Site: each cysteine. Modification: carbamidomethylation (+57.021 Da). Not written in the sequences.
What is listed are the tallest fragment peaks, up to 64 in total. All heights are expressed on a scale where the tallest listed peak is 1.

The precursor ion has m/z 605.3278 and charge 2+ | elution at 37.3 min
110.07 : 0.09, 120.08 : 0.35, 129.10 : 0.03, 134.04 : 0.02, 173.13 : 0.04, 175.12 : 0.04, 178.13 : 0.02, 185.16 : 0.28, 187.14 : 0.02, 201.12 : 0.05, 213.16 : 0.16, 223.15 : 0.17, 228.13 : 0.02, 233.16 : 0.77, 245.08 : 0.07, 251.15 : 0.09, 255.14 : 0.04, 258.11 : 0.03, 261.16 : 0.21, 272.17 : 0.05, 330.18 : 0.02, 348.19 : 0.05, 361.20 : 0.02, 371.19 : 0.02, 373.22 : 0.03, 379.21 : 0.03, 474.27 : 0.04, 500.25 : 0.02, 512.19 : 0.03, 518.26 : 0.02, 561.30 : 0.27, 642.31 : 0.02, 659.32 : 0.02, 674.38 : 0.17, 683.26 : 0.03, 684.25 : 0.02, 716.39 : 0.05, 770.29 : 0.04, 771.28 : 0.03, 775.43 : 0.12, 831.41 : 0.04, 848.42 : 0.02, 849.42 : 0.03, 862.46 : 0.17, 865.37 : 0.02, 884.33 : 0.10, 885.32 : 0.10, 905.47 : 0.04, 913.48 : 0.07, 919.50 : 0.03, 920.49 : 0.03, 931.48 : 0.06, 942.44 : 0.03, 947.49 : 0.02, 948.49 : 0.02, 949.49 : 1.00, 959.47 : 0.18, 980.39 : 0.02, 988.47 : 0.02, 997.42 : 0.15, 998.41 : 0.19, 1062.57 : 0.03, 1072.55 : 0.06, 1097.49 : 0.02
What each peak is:
175.12 y(1)+
272.17 y(2)+
373.22 y(3)+
474.27 y(4)+
561.30 y(5)+
674.38 y(6)+
775.43 y(7)+
862.46 y(8)+
949.49 y(9)+
1062.57 y(10)+
261.16 b(2)+
348.19 b(3)+
255.14 y(2)-NH3+
379.21 y(7)-H2O++
931.48 y(9)-H2O+
330.18 b(3)-H2O+
518.26 b(5)-H2O+
233.16 a(2)+
173.13 int(IS-CO)
201.12 int(IS)
120.08 Imm-F
Peptide: FISSTISTTPR
Certainty: 99%
Modifications: none
Chemical formula: C53H88N14O18
Calculated mass: 1208.6401 Da
Error: +0.8 ppm
Intensity explained: 59%
Species: Homo sapiens
Precursor neutral mass: 1208.641 Da
Order taken from the database: none

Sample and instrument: The material is from Homo sapiens. Acquired with HCD fragmentation.